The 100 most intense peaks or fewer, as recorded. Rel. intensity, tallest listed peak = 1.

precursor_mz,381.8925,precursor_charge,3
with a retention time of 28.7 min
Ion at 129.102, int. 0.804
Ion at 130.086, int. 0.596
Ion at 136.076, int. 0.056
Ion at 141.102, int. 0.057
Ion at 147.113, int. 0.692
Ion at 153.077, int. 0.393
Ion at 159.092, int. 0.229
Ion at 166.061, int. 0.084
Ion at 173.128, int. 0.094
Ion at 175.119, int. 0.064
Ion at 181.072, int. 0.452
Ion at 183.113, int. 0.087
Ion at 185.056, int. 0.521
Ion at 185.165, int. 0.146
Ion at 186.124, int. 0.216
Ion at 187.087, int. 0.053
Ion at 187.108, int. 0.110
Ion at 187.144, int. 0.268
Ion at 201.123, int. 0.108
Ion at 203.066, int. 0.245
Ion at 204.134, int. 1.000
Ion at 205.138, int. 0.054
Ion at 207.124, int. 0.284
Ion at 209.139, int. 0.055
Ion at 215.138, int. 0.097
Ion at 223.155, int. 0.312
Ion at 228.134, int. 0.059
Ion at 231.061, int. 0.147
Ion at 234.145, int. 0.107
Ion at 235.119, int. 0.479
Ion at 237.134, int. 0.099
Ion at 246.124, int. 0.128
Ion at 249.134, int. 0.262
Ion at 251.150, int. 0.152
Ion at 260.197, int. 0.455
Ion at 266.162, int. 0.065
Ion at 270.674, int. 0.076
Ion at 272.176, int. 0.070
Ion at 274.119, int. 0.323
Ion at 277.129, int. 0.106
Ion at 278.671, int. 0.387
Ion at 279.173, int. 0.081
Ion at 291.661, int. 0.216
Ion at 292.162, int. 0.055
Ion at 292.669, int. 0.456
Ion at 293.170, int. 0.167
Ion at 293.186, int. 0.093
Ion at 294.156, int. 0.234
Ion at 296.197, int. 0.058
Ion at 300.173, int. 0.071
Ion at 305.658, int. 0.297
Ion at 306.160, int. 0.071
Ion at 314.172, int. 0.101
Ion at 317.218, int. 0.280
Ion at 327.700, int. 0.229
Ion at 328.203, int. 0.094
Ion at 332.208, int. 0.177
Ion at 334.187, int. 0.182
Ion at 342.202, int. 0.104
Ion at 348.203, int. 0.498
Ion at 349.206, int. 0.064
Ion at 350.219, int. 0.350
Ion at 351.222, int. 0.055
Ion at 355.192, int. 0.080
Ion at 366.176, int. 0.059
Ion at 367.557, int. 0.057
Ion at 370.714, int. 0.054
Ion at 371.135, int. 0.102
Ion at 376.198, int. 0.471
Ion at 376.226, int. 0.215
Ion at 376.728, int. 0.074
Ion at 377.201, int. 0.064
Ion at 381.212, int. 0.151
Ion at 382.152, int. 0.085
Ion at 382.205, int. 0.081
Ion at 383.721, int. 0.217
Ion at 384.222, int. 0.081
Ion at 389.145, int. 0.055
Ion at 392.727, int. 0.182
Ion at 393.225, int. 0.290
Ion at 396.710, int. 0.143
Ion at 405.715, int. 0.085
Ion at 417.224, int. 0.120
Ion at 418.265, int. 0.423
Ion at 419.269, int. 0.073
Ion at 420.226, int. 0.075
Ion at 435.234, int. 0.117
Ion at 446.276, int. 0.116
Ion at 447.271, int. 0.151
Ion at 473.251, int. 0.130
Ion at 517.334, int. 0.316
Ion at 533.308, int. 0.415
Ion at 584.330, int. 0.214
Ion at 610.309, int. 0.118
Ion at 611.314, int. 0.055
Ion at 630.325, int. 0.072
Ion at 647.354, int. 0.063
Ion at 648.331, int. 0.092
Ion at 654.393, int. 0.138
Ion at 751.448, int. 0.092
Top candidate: [Carbamyl]-HIVPHVTIGK 99%
Mods: carbamylation on the N-terminus
Molecular formula: C52H86N16O13
Calculated monoisotopic mass: 1142.6560 Da
Precursor mass error: -0.3 ppm
Organism: Homo sapiens
Neutral mass: 1142.656 Da
Residues whose order the peaks leave open: none
Fragment annotation: y1 = 147.11; y2 = 204.13; y3 = 317.22; y4 = 418.27; y5 = 517.33; y6 = 654.39; y6++ = 327.70; y7 = 751.45; y7++ = 376.23; b1 = 181.07; b2 = 294.16; b3 = 393.23; b5++ = 314.17; y1-H2O = 129.10; y1-NH3 = 130.09; y2-H2O = 186.12; y2-NH3 = 187.11; y4-NH3++ = 201.12; a1 = 153.08; a2 = 266.16; int VPH = 334.19; int PHVT = 435.23; int IVPH = 447.27; y2 M+1 = 205.14; y6++ M+1 = 328.20; y7++ M+1 = 376.73; y4 M+1 = 419.27

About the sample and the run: Species of origin: Homo sapiens. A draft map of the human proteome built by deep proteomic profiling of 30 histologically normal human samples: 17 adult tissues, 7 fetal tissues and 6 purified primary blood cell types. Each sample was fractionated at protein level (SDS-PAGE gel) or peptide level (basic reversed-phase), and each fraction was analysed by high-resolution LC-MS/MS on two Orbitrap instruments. The sample: clinical group: histologically normal; time: adult; material: monocytes; extract: basic reversed-phase peptide fractionation; method: basic reversed-phase fractionation, LTQ Orbitrap Elite; fraction: 25. Method used for fragmentation: HCD.